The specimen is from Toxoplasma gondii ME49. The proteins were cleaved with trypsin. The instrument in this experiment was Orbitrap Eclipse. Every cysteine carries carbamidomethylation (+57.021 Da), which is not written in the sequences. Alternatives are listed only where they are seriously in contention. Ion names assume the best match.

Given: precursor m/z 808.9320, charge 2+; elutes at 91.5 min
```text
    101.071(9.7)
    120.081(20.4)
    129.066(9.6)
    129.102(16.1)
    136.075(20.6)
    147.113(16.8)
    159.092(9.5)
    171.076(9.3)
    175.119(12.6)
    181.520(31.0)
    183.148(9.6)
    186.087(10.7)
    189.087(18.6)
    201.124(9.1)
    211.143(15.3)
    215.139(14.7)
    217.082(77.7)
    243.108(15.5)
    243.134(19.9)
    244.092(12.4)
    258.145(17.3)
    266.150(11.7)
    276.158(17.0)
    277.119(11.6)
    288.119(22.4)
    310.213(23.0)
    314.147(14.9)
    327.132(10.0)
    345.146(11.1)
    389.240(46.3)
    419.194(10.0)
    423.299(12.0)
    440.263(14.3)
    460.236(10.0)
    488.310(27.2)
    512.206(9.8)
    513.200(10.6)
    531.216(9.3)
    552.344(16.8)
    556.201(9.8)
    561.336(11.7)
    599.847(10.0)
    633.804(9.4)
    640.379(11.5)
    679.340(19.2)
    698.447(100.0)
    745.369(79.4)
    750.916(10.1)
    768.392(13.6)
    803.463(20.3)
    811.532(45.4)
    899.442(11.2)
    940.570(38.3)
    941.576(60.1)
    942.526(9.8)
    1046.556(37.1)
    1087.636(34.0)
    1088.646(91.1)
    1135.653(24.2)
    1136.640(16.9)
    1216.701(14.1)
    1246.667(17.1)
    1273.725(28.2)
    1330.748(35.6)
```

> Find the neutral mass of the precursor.
1615.849 Da, obtained as 2 × (m/z − 1.00728).

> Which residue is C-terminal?
Lysine (K).

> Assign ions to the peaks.
ion	m/z
y6	698.447
b2	217.082
y3	389.240
y7	811.532
y8	940.570
y9	1087.636
y4	488.310
internal-PLV	310.213
b3	288.119
imm. F	120.081
a2	189.087
y2-H2O	258.145
y2	276.158
internal-PLVLE	552.344
y1	147.113
y1-H2O	129.102
internal-GGQ	243.108
internal-AGGQ	314.147
internal-DAG	244.092
internal-LPLV	423.299
b4	345.146
internal-AGG	186.087
b6-NH3	513.200
b4-H2O	327.132
y10-NH3^2	599.847
b6-H2O	512.206
imm. Q	101.071

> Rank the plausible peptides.
TDAGGQFELPLVLEK
Reliability: almost certain
Also possible: none

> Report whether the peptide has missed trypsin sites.
No, none.

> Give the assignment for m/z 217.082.
The peak at m/z 217.082 comes from b2, that is, the first 2 residues (TD), charge 1+.

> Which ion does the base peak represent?
The annotation at m/z 698.447 is y6, which stands for the last 6 residues (PLVLEK), charge 1+.